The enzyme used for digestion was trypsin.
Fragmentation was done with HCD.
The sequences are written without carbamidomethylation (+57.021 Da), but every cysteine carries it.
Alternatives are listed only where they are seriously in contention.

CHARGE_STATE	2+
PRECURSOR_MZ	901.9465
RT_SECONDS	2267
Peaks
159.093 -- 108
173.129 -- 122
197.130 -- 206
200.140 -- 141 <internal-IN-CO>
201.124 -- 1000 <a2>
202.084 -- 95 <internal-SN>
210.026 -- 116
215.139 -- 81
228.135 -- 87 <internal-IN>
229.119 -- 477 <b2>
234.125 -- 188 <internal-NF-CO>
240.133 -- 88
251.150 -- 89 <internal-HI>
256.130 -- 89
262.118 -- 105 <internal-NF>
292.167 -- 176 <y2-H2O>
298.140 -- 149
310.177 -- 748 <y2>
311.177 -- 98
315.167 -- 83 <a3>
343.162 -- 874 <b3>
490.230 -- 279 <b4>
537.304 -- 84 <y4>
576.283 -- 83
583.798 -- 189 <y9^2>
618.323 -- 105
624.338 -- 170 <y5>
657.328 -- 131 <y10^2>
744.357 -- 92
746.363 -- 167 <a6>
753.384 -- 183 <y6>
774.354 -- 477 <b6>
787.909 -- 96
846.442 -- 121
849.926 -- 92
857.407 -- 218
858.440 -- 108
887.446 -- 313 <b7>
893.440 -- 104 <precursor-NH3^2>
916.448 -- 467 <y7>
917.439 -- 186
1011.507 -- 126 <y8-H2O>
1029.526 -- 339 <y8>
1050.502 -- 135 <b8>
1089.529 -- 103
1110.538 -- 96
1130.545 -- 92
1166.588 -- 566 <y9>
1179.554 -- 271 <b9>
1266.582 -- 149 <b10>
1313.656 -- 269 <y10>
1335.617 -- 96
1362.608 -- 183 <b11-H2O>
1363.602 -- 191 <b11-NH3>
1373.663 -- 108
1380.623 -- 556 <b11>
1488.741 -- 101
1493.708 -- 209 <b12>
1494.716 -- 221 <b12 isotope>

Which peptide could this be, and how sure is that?
DINFFHIYESNIYK
How sure: secure, 99%

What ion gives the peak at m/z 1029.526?
At m/z 1029.526 the ion is y8, which denotes the last 8 residues (IYESNIYK), charge 1+.